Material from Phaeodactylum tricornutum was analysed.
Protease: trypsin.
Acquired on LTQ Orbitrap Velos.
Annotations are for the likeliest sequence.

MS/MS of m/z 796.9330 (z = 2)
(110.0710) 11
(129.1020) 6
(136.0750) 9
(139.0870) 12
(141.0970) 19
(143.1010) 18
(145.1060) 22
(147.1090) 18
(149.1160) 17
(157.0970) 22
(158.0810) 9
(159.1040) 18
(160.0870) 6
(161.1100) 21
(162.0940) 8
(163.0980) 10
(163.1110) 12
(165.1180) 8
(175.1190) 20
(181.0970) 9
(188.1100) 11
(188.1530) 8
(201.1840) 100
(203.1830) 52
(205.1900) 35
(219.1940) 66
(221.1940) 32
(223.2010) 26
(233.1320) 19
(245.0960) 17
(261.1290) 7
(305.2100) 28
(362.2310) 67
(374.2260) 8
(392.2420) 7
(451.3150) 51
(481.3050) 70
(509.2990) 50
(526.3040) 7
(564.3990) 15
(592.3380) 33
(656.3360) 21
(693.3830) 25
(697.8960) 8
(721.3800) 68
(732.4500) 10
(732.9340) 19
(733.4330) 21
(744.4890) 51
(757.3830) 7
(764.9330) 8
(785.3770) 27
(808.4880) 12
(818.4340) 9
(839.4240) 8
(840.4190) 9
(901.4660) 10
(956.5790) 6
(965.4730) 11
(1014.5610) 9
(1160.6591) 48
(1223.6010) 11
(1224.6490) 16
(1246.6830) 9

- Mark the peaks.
  whole tag (305.2100), b1 (362.2310), y1 (451.3150), a2 (481.3050), b2 (509.2990), y2 (564.3990), b3-CH4SO (592.3380), b3 (656.3360), b4-CH4SO (721.3800), y4-CH4SO (744.4890), a4 (757.3830), parent-CH4SO++ (764.9330), b4 (785.3770), y4 (808.4880), b5-CH4SO (818.4340)

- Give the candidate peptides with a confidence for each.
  {"(itraq8)-GFM(ox)EPM(ox)LK(itraq8)": "99%"}

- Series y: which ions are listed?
  y1, y2 and y4.

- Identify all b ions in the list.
  b1, b2, b3 and b4.

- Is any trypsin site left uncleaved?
  No missed cleavages.

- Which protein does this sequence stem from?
  RmlD-like substrate binding domain-containing protein (PHATRDRAFT_23281, B7GAV2), residues 139 to 146.